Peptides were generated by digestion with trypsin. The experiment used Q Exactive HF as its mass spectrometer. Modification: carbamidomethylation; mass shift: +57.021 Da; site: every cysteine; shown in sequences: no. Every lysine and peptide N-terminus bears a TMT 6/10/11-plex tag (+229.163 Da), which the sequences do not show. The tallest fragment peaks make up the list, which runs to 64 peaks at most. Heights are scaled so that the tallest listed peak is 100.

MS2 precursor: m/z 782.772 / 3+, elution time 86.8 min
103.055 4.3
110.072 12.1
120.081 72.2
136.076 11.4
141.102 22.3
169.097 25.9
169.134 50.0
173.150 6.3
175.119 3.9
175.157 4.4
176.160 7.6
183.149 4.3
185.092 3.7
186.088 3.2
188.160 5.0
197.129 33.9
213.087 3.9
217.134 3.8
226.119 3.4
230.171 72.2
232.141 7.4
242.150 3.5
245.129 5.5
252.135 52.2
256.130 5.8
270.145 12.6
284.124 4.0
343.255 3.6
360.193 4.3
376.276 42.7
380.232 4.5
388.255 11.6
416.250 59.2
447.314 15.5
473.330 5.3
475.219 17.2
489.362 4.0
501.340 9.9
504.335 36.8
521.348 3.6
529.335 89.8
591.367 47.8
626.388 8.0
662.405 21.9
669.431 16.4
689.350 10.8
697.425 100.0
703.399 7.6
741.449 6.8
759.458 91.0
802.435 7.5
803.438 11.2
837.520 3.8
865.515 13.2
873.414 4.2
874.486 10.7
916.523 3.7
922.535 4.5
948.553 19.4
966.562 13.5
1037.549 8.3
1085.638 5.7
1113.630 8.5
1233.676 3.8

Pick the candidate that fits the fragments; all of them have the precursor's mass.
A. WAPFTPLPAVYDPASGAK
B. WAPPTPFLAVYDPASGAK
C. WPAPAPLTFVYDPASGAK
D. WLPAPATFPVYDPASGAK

Best fit: D
Matched b and y ions stand at 10 for A, 10 for B, 10 for C and 17 for D.

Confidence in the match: almost certain, 99%
Peaks accounted for: 120.081 [F immonium]; 136.076 [Y immonium]; 141.102 [int(PA-CO)]; 169.097 [int(PA)]; 169.134 [int(PV-CO)]; 185.092 [int(DP-CO)]; 197.129 [int(PV)]; 213.087 [int(DP)]; 217.134 [int(FP-CO)]; 230.171 [cleaved tag]; 245.129 [int(FP)]; 252.135 [int(PAT-H2O)]; 256.130 [int(PAS)]; 270.145 [int(PAT)]; 284.124 [int(DPA)]; 360.193 [int(PVY)]; 376.276 [y1]; 380.232 [y6(2+)]; 388.255 [a1]; 416.250 [b1]; 447.314 [y2]; 475.219 [int(PVYD)]; 501.340 [a2]; 504.335 [y3]; 529.335 [b2]; 591.367 [y4]; 626.388 [b3]; 662.405 [y5]; 669.431 [a4]; 697.425 [b4]; 741.449 [y6-H2O]; 759.458 [y6]; 837.520 [a6]; 865.515 [b6]; 874.486 [y7]; 948.553 [b7-H2O]; 966.562 [b7]; 1037.549 [y8]; 1085.638 [a8]; 1113.630 [b8]; 1233.676 [y10]